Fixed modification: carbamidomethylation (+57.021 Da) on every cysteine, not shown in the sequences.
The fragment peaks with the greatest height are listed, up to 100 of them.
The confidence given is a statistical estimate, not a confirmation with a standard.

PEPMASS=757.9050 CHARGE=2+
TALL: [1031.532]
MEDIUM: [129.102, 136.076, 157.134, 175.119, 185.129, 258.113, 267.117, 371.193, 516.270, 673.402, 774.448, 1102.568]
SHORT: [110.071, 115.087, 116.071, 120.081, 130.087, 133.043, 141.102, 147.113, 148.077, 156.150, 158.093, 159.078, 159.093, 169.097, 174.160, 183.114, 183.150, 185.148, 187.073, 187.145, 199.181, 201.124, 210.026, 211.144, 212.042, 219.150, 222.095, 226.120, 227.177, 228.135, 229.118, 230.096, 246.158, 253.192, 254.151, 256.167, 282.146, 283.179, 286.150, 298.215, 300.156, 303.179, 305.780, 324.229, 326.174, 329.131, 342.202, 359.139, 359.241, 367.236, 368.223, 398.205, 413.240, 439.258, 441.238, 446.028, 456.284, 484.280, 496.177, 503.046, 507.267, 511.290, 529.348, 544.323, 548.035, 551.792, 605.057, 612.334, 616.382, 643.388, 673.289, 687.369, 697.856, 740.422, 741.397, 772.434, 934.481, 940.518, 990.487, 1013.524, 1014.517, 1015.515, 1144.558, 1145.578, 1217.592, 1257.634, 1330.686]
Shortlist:
* ALLDAPCTGSGIIAR (confidence 99%)
PTMs: only the fixed ones; Molecular formula: C64H111N19O21S; Monoisotopic mass: 1513.7923 Da; Precursor mass error: +2.1 ppm; Share of listed intensity explained: 57%; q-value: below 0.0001; Protein match: NOL1/NOP2/sun family domain-containing protein (BN1205_082290, B9PTZ1); Position in protein: 460-474; Organism: Toxoplasma gondii; Precursor neutral mass: 1513.795 Da; Order not shown by the fragments: A1-L2, G11-I12
Fragment ions: y10 1031.53; a2 157.13; b2 185.13; y10++ 516.27; y8 774.45; y11 1102.57; y1 175.12; y7 673.40; y12 1217.59; int(LD) 229.12; y9 934.48; int(LDA) 300.16; b4 413.24; int(LLD) 342.20; y3 359.24; y2 246.16; int(DA) 187.07; b3 298.22; a5 456.28; int(LD-CO) 201.12; y6 616.38; y10-H2O++ 507.27; y10-NH3 1014.52; int(AP-CO) 141.10; y5 529.35; int(PCT) 359.14; y13 1330.69; b5 484.28; int(LL) 227.18; immonium C(cam) 133.04; int(AP) 169.10; y10-H2O 1013.52; int(TG) 159.08; int(APC) 329.13; y1-NH3 158.09; y11++ 551.79; int(LL-CO) 199.18

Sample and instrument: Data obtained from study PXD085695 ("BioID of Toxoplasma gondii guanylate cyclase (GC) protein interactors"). The sample was sourced from Toxoplasma gondii RH. The sample: strain: RH; material: tachyzoites (purified from human foreskin fibroblasts); treatment: biotin 160 µM; time: 18 h; medium: D10 medium on human foreskin fibroblasts; extract: streptavidin pull-down of biotinylated proteins, on-bead trypsin digest. The proteins were cleaved with trypsin. Which instrument? Q Exactive.